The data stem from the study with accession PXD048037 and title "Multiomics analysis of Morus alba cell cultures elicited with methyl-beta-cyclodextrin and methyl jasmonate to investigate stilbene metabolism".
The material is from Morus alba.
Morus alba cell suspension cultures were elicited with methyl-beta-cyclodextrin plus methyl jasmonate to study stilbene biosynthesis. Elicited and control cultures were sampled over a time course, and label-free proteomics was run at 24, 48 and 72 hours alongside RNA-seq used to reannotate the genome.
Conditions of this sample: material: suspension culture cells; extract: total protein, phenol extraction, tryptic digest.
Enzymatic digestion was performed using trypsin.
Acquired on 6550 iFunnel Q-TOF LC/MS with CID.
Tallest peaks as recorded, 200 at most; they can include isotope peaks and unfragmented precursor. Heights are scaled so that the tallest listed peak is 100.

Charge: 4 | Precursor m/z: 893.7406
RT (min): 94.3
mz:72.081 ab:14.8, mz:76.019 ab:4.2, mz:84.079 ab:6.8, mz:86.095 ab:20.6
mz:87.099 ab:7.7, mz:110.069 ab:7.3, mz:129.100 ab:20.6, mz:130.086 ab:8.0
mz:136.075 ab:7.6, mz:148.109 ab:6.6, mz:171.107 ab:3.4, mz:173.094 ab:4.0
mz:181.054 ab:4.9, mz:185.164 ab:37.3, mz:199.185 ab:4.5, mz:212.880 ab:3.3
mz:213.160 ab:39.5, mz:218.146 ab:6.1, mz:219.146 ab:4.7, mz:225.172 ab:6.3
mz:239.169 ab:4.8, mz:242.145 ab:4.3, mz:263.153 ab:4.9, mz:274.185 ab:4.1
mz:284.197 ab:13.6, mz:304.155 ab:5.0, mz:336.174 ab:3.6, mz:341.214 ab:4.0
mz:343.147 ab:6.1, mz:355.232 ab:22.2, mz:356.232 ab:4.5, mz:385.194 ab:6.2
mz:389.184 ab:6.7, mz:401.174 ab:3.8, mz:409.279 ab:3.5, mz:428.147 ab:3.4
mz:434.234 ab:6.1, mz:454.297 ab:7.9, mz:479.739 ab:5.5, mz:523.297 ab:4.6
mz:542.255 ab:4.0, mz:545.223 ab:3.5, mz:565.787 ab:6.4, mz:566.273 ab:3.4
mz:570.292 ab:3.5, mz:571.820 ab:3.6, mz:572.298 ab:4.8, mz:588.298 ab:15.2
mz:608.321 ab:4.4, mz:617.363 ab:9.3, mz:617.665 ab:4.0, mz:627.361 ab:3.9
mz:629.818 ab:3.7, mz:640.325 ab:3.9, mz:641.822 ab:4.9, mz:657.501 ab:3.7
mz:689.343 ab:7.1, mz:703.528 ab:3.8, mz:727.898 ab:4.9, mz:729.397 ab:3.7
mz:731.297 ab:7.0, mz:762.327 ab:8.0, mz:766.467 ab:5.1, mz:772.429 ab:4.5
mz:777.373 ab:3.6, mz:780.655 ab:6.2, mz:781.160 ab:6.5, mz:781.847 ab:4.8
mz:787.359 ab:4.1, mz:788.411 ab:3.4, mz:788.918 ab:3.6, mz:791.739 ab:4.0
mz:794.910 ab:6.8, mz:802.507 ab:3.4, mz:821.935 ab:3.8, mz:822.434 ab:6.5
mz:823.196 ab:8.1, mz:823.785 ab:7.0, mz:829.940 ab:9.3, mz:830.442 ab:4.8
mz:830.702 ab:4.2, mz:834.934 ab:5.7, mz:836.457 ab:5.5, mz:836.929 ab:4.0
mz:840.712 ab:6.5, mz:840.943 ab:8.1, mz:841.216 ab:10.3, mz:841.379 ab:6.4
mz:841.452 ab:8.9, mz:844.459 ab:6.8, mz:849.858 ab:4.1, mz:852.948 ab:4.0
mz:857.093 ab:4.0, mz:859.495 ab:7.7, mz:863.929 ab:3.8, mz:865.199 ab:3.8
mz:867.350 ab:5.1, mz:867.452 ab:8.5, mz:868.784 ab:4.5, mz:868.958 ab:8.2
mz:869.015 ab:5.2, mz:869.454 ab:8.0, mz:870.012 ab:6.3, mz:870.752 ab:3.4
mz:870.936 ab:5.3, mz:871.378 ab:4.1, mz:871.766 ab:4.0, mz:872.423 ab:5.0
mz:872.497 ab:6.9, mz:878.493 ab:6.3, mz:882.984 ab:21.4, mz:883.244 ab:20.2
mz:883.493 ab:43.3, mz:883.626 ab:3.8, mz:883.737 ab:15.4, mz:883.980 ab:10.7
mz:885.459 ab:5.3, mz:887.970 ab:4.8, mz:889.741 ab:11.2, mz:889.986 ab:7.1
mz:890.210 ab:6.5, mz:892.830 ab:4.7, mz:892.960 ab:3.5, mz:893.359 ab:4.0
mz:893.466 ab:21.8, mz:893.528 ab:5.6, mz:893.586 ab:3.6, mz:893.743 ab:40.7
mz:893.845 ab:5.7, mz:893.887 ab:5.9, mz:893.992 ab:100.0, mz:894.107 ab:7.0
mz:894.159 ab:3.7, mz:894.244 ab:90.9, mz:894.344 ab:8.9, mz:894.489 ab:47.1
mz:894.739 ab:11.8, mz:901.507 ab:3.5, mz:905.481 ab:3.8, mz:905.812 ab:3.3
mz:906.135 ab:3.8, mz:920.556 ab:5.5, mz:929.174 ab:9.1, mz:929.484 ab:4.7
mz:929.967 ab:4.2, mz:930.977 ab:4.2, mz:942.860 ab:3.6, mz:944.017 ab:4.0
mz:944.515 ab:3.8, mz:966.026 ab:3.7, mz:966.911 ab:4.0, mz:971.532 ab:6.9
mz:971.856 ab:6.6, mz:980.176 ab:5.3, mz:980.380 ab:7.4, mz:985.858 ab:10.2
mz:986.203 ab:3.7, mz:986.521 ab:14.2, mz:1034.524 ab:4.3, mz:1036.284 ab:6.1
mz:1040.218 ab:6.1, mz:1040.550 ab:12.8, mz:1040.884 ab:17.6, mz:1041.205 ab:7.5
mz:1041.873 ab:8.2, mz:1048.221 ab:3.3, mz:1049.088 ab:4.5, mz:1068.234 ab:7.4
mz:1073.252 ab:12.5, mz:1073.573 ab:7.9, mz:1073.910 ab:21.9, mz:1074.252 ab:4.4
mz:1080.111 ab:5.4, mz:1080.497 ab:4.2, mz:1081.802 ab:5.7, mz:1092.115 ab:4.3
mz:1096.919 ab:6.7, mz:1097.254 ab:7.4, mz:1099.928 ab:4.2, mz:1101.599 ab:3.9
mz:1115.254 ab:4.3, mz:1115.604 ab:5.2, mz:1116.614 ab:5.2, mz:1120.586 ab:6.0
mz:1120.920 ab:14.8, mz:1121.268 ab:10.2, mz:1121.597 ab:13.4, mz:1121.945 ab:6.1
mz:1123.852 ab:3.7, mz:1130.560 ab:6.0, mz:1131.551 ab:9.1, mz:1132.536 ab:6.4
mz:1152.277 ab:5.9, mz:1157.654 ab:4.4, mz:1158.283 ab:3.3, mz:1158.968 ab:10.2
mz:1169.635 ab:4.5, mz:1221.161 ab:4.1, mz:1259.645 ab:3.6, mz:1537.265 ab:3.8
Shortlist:
  VLAAVYK[Carbamyl]ALNDHHVLLEGTLLKPNMVTPGSEAK, probability 40%
Assignments:
b(2)	213.160
a(2)	185.164
b(4)	355.232
y(1)-H2O	129.100
immonium L/I	86.095
y(6)	588.298
immonium V	72.081
y(31)³⁺ M+1	1120.920
b(3)	284.197
y(20)-NH3²⁺	1040.550
y(29)³⁺	1073.252
y(27)³⁺	985.858
b(6)	617.363
y(24)³⁺	867.452
y(1)-NH3	130.086
b(5)	454.297
b(8)	859.495
immonium Y	136.075
y(30)³⁺ M+1	1097.254
immonium H	110.069
y(7)	689.343
immonium K-NH3	84.079
b(15)²⁺	844.459
y(30)³⁺	1096.919
y(16)²⁺ M+1	822.434
y(11)²⁺	565.787
y(28)³⁺	1040.218
y(2)	218.146
y(11)	1130.560
y(31)³⁺	1120.586
y(20)²⁺	1049.088
b(21)²⁺	1157.654
b(20)-H2O²⁺	1092.115
y(16)²⁺	821.935
b(13)-H2O²⁺	729.397
y(12)²⁺	629.818
y(7)-H2O²⁺	336.174
y(6)-H2O	570.292
y(8)	788.411
y(32)³⁺	1158.283